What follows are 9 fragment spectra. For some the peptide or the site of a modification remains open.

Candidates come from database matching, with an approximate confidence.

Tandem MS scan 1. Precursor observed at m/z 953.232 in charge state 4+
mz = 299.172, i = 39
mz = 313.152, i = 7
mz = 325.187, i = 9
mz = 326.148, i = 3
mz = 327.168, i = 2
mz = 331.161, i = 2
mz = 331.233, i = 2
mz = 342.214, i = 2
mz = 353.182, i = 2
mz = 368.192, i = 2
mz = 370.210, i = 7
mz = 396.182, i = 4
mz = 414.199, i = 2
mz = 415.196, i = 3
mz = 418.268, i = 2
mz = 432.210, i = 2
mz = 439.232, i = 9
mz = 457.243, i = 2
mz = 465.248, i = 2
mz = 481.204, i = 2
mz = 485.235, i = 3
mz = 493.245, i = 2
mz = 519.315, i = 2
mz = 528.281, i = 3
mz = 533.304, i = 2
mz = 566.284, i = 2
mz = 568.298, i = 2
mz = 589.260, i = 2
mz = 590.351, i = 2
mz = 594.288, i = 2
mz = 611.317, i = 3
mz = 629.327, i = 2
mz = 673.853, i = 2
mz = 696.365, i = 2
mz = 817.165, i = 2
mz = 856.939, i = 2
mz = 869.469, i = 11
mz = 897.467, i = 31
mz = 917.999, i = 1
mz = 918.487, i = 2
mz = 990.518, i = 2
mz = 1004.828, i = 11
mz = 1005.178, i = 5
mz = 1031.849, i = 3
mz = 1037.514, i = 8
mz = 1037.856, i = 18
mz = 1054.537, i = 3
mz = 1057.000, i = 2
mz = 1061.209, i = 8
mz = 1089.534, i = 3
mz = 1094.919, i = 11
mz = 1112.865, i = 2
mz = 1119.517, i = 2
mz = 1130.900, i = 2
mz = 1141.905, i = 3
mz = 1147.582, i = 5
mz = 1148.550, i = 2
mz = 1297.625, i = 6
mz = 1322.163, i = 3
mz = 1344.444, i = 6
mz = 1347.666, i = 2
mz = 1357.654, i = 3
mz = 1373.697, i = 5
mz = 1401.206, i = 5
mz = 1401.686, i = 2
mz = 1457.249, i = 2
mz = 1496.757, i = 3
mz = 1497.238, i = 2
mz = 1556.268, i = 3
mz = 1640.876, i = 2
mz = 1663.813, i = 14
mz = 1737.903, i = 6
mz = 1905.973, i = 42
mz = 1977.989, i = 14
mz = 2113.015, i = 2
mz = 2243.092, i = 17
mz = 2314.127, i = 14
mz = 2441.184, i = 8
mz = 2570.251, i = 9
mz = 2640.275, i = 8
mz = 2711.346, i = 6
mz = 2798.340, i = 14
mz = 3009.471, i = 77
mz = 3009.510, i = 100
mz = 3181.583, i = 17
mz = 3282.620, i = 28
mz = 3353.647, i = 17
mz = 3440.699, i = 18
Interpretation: LNAASATATPLSAAQQAHQASRPPATPTSN(deam)SGYATSALK
P(correct): 95%
Alternatives: none
Stretches of unproven order: L1-A3, P10-A14, H18-Q19, A20-R22, P23-T26, P27-T28, S29-N30, S31-Y33, A37-K39
Labelled peaks:
299.172,b3
331.161,ASAT internal
331.233,y3
342.214,a4
353.182,b4-NH3
370.210,b4
418.268,y4
439.232,b5-H2O
457.243,b5
519.315,y5
528.281,b6
590.351,y6
611.317,b7-H2O
629.327,b7
897.467,y9
1037.514,y31 3+
1037.856,y31 3+ isotope
1061.209,y32 3+
1147.582,y35 3+
1148.550,y23-H2O 2+
1297.625,y13
1347.666,b28-NH3 2+
1457.249,b30 2+
1496.757,b16
1663.813,y17
1977.989,y20
2243.092,y22
2314.127,y23
2570.251,y25
2711.346,b28
3009.510,y30
3181.583,y32
3282.620,y33
3353.647,y34
3440.699,y35

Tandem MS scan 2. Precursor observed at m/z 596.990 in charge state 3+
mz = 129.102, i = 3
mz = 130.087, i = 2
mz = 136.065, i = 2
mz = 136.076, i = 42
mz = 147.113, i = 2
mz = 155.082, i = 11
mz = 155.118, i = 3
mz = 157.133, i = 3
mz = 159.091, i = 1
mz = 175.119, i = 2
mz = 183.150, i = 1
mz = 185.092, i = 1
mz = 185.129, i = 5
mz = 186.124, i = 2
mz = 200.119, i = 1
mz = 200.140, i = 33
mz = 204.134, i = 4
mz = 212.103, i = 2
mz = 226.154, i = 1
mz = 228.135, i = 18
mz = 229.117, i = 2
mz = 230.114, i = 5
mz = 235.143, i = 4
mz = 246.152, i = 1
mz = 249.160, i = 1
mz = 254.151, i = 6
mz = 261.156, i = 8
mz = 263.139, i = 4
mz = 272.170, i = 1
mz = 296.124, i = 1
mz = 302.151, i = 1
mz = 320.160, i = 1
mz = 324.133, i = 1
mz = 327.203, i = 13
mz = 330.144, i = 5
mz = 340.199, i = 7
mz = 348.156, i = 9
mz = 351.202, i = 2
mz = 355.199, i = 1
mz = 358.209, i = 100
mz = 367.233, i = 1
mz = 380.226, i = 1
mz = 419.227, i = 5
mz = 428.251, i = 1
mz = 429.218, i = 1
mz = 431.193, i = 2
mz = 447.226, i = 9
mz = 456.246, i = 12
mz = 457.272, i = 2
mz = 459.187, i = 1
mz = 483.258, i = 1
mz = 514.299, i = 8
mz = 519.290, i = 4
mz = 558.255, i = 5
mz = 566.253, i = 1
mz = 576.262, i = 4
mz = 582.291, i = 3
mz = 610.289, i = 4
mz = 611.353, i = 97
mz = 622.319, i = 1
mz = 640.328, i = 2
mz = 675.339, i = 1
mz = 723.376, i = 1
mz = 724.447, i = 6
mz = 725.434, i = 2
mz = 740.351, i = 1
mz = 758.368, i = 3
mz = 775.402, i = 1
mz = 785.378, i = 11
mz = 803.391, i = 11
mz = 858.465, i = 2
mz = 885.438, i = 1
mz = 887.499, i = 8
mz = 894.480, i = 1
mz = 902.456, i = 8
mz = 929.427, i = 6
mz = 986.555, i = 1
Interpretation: (cam)-GLVEPSYVYLPGVPGGK
P(correct): 75%
Alternatives: none
Labelled peaks:
129.102,y1-H2O
130.087,y1-NH3
136.076,immonium Y
147.113,y1
155.082,PG internal
185.092,PS internal
186.124,y2-H2O
200.140,a2
204.134,y2
212.103,PGG internal
228.135,b2
229.117,VE internal
235.143,YV-CO internal
254.151,PGV internal
261.156,y3
263.139,YV internal
327.203,b3
330.144,PSY-H2O internal
340.199,y4-H2O
348.156,PSY internal
351.202,PGVP internal
358.209,y4
367.233,LPGV internal
428.251,a4
447.226,PSYV internal
456.246,b4
457.272,y5
514.299,y6
610.289,PSYVY internal
611.353,y7
622.319,b6-H2O
640.328,b6
723.376,y14-NH3 2+
775.402,a7
785.378,b7-H2O
803.391,b7
887.499,y9
902.456,b8
986.555,y10

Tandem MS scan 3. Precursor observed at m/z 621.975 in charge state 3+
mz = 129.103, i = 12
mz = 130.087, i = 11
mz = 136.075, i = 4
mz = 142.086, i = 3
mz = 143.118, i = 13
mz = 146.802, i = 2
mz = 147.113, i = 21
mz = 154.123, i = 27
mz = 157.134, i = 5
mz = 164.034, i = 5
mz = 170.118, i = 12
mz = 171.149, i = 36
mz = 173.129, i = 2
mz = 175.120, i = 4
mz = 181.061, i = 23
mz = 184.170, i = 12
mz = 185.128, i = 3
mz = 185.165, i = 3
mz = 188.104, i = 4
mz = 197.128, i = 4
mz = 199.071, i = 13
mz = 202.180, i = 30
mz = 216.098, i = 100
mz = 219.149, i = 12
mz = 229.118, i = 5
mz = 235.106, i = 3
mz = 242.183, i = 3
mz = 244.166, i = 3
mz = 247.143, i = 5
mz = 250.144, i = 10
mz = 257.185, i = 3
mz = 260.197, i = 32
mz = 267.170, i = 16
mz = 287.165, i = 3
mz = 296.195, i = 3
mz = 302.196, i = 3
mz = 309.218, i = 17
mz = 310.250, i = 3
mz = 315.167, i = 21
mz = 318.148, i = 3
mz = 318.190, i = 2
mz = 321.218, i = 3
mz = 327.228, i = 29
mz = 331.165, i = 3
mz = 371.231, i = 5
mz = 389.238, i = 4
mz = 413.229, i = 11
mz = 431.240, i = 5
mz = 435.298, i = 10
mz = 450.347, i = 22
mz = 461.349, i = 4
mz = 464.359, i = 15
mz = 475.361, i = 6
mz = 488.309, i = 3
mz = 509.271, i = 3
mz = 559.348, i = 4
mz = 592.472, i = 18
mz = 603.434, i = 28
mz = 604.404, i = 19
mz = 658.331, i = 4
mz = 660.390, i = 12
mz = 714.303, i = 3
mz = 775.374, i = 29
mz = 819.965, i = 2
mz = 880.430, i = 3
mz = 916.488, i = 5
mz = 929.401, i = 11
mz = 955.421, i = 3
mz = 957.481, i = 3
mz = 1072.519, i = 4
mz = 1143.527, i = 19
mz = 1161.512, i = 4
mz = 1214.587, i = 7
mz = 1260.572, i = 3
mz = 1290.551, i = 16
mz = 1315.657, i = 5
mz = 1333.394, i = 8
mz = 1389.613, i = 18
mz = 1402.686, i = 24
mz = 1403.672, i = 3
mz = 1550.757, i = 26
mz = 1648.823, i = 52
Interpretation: SQVFSTAADFQTAVEIK + a sodium ion in place of a proton (+21.982 Da) (site open)
P(correct): 90%
Alternatives: none
Labelled peaks:
129.103,y1-H2O
130.087,y1-NH3
147.113,y1
188.104,a2
199.071,b2-NH3
216.098,b2
260.197,y2
315.167,b3
371.231,y3-H2O
389.238,y3
488.309,y4
559.348,y5
658.331,y12 2+
660.390,y6
775.374,y14 2+
880.430,y16-NH3 2+
929.401,b9
1072.519,y9
1315.657,y12
1402.686,y13
1648.823,y15

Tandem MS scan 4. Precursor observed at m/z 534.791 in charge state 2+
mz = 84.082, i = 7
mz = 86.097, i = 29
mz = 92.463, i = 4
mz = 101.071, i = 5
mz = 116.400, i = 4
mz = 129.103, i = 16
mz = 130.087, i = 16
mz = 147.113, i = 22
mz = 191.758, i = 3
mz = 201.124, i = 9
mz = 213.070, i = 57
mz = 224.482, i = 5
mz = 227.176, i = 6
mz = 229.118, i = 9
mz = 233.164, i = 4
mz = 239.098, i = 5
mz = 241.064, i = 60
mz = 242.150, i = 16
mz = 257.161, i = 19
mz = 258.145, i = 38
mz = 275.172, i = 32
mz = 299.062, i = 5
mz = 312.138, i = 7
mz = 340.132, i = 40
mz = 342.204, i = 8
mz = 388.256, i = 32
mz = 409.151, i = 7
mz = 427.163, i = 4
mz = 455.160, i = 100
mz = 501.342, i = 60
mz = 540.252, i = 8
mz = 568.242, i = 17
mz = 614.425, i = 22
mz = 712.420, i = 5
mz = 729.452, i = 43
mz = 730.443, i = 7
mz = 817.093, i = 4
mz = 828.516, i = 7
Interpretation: C(pyrocam)PVDILLQK
P(correct): 75%
Alternatives: none
Labelled peaks:
84.082,immonium K-NH3
86.097,immonium L/I
101.071,immonium Q
129.103,y1-H2O
130.087,y1-NH3
147.113,y1
201.124,DI-CO internal
213.070,a2
227.176,IL internal
229.118,DI internal
241.064,b2
242.150,LQ internal
257.161,y2-H2O
258.145,y2-NH3
275.172,y2
312.138,a3
340.132,b3
342.204,DIL internal
388.256,y3
427.163,a4
455.160,b4
501.342,y4
540.252,a5
568.242,b5
614.425,y5
712.420,y6-NH3
729.452,y6
828.516,y7

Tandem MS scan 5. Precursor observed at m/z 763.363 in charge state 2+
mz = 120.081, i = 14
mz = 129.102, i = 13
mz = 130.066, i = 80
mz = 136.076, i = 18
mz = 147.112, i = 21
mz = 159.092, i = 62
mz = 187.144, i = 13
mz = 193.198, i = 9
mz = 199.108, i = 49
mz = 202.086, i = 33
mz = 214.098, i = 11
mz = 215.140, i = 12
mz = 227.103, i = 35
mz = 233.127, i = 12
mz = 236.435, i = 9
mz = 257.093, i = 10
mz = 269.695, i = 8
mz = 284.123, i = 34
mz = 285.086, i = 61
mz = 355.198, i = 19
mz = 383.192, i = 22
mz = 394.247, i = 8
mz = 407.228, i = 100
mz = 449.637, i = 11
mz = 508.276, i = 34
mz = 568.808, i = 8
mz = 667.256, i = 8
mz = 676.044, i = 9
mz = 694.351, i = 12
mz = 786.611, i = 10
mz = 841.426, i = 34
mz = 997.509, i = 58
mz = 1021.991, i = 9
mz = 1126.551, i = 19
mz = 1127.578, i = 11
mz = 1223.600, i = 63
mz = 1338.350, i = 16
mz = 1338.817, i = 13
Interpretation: WDPEGVFWTPYK with an M+1 precursor
P(correct): 99%
Alternatives: none
Stretches of unproven order: W1-D2, G5-V6, P10-Y11
Labelled peaks:
120.081,immonium F
129.102,y1-H2O
136.076,immonium Y
147.112,y1
159.092,immonium W
199.108,TP internal
227.103,PE internal
284.123,PEG internal
383.192,PEGV internal
407.228,y3
508.276,y4
694.351,y5
841.426,y6
997.509,y8
1126.551,y9
1223.600,y10

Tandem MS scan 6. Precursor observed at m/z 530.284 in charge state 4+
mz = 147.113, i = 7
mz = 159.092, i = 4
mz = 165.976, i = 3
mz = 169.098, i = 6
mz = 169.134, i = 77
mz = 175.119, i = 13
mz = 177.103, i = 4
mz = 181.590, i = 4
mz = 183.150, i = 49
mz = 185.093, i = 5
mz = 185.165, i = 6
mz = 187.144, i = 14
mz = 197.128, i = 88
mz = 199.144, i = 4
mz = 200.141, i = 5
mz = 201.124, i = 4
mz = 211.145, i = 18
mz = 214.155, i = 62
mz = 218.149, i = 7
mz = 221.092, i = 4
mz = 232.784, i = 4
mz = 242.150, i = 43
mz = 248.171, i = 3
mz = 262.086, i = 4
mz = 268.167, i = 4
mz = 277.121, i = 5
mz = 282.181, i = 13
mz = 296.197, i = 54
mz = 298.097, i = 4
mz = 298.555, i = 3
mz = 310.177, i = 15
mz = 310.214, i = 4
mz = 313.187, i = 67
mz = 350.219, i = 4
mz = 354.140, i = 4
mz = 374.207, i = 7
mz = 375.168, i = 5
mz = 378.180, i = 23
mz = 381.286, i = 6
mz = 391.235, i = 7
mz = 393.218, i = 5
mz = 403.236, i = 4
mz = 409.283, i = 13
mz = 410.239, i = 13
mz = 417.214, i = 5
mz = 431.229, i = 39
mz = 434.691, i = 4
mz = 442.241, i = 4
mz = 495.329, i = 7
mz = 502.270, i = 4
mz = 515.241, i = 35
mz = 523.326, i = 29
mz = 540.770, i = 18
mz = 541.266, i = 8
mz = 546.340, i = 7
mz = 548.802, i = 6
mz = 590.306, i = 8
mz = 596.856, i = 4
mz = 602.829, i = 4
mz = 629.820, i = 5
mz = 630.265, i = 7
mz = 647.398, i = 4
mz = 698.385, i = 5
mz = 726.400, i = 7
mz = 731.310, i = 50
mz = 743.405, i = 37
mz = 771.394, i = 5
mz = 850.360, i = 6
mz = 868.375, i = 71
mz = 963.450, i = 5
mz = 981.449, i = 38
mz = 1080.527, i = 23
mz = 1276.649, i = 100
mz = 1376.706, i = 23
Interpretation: (cam)-AIAPIYGVPVVLHTDHC(cam)AK
P(correct): 75%
Alternatives: none
Labelled peaks:
147.113,y1
169.098,AP internal
169.134,VP-CO internal
183.150,PI-CO internal
197.128,VP internal
199.144,VV internal
200.141,y2-H2O
201.124,y2-NH3
211.145,PI internal
214.155,a2
218.149,y2
221.092,YG internal
242.150,b2
282.181,IAP internal
296.197,VPV internal
298.097,HC(cam) internal
313.187,b3
350.219,VLH internal
354.140,HTD internal
374.207,PIY internal
378.180,y3
409.283,PVVL internal
410.239,b4
417.214,YGVP internal
431.229,PIYG internal
434.691,y7 2+
495.329,a5
515.241,y4
523.326,b5
540.770,y9 2+
546.340,PVVLH internal
590.306,y10 2+
629.820,y11-H2O 2+
630.265,y5
731.310,y6
743.405,b7
850.360,y7-H2O
868.375,y7
963.450,y8-H2O
981.449,y8
1080.527,y9
1276.649,y11

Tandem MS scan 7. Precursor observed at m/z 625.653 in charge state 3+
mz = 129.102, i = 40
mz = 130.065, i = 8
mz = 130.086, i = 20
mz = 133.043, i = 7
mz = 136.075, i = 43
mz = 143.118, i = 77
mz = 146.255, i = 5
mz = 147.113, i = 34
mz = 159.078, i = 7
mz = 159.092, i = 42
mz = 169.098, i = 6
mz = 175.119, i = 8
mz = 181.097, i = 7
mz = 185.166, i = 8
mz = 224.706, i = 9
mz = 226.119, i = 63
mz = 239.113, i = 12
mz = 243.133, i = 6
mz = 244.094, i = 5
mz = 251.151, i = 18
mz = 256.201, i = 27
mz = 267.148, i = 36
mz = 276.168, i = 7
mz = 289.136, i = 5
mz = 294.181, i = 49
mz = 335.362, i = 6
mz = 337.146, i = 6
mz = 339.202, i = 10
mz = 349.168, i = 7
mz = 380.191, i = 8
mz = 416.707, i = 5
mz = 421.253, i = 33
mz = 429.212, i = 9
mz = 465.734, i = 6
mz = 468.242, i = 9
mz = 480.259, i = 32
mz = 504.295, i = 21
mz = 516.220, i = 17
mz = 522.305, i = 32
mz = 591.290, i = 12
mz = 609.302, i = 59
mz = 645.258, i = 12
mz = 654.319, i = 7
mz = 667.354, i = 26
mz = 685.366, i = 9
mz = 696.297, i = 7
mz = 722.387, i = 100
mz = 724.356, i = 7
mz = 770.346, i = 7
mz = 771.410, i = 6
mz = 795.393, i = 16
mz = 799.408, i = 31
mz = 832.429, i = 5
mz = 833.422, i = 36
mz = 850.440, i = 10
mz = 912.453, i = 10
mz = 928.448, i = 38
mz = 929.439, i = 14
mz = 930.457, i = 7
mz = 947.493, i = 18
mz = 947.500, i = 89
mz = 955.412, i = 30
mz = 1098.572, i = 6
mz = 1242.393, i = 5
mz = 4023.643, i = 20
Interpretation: (cam)-LLHTYNEPQIEWFK
P(correct): 60%
Alternatives: LLH(cam)TYNEPQIEWFK 15%
The fragments leave the site open.
Labelled peaks for the leading candidate:
129.102,y1-H2O
130.086,y1-NH3
136.075,immonium Y
143.118,a1
147.113,y1
159.092,immonium W
226.119,PQ internal
239.113,HT internal
243.133,IE internal
244.094,NE internal
251.151,LH internal
256.201,a2
276.168,y2-H2O
294.181,y2
339.202,PQI internal
421.253,b3
429.212,IEW internal
465.734,y7-NH3 2+
468.242,EPQI internal
480.259,y3
504.295,b4-H2O
516.220,HTYN internal
522.305,b4
591.290,y4-H2O
609.302,y4
654.319,PQIEW internal
667.354,b5-H2O
685.366,b5
722.387,y5
771.410,a6
799.408,b6
832.429,y6-H2O
833.422,y6-NH3
850.440,y6
928.448,b7
947.500,y7

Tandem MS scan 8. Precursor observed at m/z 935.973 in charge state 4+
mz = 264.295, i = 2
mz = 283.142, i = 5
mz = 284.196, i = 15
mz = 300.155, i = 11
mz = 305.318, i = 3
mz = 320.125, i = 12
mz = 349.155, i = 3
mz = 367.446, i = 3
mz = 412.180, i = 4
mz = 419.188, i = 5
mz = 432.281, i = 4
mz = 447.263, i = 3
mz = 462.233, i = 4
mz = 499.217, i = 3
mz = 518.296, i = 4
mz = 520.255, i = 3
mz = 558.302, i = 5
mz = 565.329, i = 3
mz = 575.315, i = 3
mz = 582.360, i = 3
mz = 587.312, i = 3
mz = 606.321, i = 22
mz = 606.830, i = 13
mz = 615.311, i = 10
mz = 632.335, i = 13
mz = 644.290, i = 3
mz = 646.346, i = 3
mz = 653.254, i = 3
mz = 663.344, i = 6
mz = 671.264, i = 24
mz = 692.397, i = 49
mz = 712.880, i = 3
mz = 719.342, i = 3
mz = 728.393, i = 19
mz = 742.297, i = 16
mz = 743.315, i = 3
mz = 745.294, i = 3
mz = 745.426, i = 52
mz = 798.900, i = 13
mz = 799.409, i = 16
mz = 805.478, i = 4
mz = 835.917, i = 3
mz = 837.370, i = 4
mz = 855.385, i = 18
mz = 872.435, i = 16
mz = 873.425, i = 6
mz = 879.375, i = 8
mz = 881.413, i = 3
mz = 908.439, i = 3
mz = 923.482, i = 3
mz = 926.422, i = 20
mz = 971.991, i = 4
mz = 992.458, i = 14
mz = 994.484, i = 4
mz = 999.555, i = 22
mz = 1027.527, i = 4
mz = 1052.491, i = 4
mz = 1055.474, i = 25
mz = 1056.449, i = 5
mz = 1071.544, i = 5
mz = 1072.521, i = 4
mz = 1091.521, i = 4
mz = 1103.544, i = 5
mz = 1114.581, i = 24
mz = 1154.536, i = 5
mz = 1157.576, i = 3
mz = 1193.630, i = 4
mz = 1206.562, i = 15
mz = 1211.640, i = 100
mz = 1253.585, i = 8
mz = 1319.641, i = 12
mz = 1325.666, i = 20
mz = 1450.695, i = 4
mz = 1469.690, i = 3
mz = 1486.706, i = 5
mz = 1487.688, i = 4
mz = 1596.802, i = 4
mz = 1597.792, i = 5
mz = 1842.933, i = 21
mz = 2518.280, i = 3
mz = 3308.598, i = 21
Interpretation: AVLYANLPGQESGDALAEVVFGDVNPN(deam)GHLPYTIAK
P(correct): 99%
Alternatives: none
Stretches of unproven order: A1-L3, P8-A15, A17-V19, G22-D23, G28-H29, P31-Y32, T33-K36
Labelled peaks:
283.142,PGQ internal
284.196,b3
300.155,DAL internal
320.125,FGD internal
412.180,PGQE internal
419.188,VFGD internal
432.281,y4
447.263,b4
462.233,LYAN internal
518.296,b5
606.321,y11 2+
615.311,b6-NH3
632.335,b6
663.344,y12 2+
692.397,y6
712.880,y13 2+
728.393,b7-NH3
745.426,b7
798.900,y15 2+
799.409,y15 2+ isotope
805.478,y7
872.435,y16 2+
999.555,y9
1027.527,y19-NH3 2+
1071.544,y20 2+
1114.581,y10
1193.630,y11-H2O
1211.640,y11
1325.666,y12
1469.690,b15-NH3
1486.706,b15
1596.802,y15
1842.933,y17

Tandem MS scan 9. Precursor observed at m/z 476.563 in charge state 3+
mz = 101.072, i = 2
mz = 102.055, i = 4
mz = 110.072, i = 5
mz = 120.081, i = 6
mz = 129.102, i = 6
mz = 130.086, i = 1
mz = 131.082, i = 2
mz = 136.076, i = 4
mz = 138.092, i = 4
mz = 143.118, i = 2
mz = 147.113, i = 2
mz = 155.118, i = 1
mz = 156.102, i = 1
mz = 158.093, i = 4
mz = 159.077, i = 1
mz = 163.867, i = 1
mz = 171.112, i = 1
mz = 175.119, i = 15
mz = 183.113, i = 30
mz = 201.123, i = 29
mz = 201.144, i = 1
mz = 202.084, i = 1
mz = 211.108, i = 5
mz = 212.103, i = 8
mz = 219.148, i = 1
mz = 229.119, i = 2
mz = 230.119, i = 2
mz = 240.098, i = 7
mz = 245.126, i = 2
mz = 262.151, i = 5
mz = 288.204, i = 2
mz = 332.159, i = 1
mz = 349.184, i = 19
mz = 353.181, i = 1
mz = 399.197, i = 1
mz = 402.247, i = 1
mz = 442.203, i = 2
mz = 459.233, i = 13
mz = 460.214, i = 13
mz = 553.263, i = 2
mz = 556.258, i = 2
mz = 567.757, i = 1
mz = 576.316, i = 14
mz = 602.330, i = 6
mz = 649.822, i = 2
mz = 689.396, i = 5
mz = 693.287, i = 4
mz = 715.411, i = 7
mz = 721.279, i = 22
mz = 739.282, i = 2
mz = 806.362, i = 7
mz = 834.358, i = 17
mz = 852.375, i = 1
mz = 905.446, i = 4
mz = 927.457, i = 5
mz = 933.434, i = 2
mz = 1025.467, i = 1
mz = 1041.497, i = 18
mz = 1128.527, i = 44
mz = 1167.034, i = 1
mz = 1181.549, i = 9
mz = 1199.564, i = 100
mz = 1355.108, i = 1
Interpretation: EVASNSELVQSSR with a sodium ion in place of a proton (+21.982 Da) (unlocalised)
P(correct): 90%
Alternatives: none
Labelled peaks:
101.072,immonium Q
102.055,a1
131.082,AS-CO internal
143.118,VA-CO internal
158.093,y1-NH3
159.077,AS internal
171.112,VA internal
175.119,y1
201.123,a2
202.084,SN internal
211.108,b2-H2O
229.119,b2
230.119,y4-H2O 2+
245.126,y2-NH3
262.151,y2
332.159,y3-NH3
349.184,y3
459.233,y4-H2O
460.214,y4-NH3
556.258,y10-NH3 2+
576.316,y5
649.822,y12 2+
689.396,y6
721.279,b7-H2O
739.282,b7
834.358,b8-H2O
852.375,b8
927.457,y8
933.434,b9-H2O
1041.497,y9
1128.527,y10
1181.549,y11-H2O
1199.564,y11

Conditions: Species of origin: Verticillium dahliae JR2. Peptides were generated by digestion with trypsin. Measured on Q Exactive HF. Fragments with a clear isotope pattern were recalculated as singly charged ions.